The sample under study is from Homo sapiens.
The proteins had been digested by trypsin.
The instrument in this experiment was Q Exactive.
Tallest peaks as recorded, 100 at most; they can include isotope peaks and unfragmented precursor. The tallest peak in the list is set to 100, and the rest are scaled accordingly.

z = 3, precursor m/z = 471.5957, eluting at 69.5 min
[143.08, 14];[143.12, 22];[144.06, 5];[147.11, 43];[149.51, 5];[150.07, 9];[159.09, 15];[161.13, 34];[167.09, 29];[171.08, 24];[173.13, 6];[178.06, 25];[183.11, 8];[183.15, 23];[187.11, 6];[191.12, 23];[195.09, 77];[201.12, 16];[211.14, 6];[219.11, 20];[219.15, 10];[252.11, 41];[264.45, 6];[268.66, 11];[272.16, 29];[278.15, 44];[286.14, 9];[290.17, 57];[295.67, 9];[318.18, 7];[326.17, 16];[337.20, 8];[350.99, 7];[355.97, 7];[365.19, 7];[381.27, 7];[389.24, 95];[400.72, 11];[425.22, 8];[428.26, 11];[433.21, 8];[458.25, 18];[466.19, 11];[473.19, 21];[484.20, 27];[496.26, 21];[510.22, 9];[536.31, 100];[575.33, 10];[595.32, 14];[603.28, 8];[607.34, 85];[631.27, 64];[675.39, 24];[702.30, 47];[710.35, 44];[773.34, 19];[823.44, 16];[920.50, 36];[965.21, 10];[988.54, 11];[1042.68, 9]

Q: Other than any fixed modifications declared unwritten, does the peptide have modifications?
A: No, nothing to report.

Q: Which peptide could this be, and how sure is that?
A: GHGLKPLDVAFMK
How sure: near certain

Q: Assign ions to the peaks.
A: y(1)+ +K (147.11); y(2)+ +M (278.15); y(3)+ +F (425.22); y(4)+ +A (496.26); y(5)+ +V (595.32); y(6)+ +D (710.35); y(7)+ +L (823.44); y(8)+ +P (920.50); b(2)+ +GH (195.09); b(3)+ +G (252.11); b(4)+ +L (365.19); b(6)++ +KP (295.67); b(10)+ (988.54); b(8)-H2O++ (400.72); a(2)+ (167.09); a(4)+ (337.20); internal-DVA (286.14); internal-PLD (326.17)